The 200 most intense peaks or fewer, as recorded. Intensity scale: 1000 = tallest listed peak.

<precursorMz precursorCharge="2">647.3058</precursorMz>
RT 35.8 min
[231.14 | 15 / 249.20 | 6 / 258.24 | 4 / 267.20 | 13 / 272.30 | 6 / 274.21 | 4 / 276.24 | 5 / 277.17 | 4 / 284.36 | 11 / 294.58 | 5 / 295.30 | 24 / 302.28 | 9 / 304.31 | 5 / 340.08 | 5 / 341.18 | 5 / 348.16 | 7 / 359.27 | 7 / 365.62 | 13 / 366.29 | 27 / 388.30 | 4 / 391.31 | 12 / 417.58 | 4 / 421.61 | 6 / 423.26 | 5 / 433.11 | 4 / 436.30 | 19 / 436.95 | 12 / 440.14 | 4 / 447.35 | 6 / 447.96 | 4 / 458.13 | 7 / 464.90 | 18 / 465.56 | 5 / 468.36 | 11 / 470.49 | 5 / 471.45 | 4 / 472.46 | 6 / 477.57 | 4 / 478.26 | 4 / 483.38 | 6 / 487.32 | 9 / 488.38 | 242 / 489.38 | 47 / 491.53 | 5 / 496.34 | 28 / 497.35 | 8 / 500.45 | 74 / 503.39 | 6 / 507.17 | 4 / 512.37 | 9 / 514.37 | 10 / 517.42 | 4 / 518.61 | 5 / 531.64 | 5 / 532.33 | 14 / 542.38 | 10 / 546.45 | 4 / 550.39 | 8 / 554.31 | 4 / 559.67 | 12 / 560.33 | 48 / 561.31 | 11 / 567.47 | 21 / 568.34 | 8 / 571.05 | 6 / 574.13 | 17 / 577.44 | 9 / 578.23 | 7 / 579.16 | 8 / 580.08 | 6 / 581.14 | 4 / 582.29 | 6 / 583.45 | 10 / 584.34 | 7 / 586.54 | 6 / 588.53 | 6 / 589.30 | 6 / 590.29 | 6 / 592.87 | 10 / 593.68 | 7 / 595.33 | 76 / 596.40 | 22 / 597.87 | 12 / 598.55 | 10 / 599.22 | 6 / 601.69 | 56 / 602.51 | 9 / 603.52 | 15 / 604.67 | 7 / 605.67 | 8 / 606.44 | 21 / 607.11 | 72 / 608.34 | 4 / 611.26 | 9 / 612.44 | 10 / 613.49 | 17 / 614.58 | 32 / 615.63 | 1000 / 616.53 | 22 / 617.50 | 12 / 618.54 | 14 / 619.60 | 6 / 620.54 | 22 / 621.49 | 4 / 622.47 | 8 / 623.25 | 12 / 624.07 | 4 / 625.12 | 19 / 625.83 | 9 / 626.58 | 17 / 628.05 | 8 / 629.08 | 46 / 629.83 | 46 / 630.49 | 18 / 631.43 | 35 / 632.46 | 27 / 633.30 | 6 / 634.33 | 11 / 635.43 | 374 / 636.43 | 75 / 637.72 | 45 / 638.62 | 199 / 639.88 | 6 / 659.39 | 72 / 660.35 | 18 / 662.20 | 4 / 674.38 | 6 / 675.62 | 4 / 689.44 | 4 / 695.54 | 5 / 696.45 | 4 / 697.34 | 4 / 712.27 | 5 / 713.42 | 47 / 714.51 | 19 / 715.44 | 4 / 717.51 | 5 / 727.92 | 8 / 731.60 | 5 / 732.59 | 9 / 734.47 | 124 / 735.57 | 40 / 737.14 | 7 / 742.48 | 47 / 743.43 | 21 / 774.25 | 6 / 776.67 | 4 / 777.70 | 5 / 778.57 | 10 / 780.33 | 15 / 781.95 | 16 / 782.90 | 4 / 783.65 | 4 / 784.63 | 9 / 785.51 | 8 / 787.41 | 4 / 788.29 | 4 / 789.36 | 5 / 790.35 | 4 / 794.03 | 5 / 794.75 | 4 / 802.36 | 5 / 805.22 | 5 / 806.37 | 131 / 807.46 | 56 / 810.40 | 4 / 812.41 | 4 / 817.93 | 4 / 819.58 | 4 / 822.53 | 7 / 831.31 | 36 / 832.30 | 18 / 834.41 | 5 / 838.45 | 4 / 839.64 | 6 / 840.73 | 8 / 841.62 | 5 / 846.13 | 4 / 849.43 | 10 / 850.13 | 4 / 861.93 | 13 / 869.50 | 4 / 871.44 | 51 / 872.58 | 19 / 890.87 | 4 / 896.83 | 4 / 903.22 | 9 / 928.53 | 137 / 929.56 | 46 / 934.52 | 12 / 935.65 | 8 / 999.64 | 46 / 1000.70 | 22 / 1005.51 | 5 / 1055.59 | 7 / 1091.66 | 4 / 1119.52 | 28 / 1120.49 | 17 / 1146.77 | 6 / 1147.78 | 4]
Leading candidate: M(+15.99)FAGHVFPSER (confidence 0.99)
Formula: C58H84N16O16S
Calculated monoisotopic mass: 1292.5972 Da
Explained intensity: 41%
Backbone bonds with an ion: 7 of 10
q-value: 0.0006
Fragment assignments: 295.30 b2, 366.29 b3, 488.38 y4, 489.38 y4 iso1, 500.45 y9²⁺, 560.33 b5, 561.31 b5 iso1, 631.43 a6, 635.43 y5, 636.43 y5 iso1, 638.62 p-H2O²⁺, 659.39 b6, 660.35 b6 iso1, 734.47 y6, 735.57 y6 iso1, 806.37 b7, 807.46 b7 iso1, 871.44 y7, 872.58 y7 iso1, 928.53 y8, 929.56 y8 iso1, 999.64 y9, 1000.70 y9 iso1, 1119.52 b10, 1120.49 b10 iso1

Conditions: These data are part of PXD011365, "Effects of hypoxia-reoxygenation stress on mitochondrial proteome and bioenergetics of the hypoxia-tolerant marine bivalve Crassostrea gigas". Sample origin: Magallana gigas. Sample details: material: gill mitochondria. For digestion, trypsin was used. Fragmentation method: CID. Expect fragment mass errors of up to 0.5 m/z.